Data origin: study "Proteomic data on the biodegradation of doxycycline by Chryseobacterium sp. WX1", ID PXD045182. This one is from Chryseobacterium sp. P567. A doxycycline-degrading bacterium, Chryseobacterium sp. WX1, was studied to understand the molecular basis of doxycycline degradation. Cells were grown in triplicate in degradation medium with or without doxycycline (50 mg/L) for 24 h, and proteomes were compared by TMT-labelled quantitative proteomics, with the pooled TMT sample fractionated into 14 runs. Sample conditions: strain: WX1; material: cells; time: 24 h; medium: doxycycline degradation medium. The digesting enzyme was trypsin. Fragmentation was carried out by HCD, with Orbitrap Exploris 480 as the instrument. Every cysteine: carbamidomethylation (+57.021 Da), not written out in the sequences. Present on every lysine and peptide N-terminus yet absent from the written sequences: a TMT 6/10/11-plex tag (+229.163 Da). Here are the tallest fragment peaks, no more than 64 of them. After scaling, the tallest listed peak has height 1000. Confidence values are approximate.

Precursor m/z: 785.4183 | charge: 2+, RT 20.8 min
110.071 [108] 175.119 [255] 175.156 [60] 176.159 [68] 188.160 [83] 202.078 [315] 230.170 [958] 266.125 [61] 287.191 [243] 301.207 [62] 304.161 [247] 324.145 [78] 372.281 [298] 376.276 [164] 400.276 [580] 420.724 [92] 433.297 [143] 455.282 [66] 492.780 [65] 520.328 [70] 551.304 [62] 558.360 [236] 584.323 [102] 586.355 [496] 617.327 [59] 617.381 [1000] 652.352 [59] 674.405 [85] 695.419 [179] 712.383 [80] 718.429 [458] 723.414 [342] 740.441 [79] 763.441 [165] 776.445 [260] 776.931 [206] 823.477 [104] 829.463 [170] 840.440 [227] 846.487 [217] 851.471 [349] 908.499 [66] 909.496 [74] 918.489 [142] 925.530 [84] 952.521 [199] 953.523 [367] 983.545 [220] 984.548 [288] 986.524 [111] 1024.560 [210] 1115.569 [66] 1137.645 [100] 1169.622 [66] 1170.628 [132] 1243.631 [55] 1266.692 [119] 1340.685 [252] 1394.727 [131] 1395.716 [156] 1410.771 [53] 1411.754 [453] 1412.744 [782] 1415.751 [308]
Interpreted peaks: 175.119 (y_1), 304.161 (y_2), 617.327 (y_5), 986.524 (y_8), 1115.569 (y_9), 1243.631 (y_10), 455.282 (b_2), 584.323 (b_3), 712.383 (b_4), 840.440 (b_5), 953.523 (b_6), 1024.560 (b_7), 1137.645 (b_8), 1266.692 (b_9), 1395.716 (b_10), 925.530 (a_6), 230.170 (cleaved tag)
What it could be:
#1 PQEQQIAIEER: probable
Monoisotopic mass: 1568.8361 Da | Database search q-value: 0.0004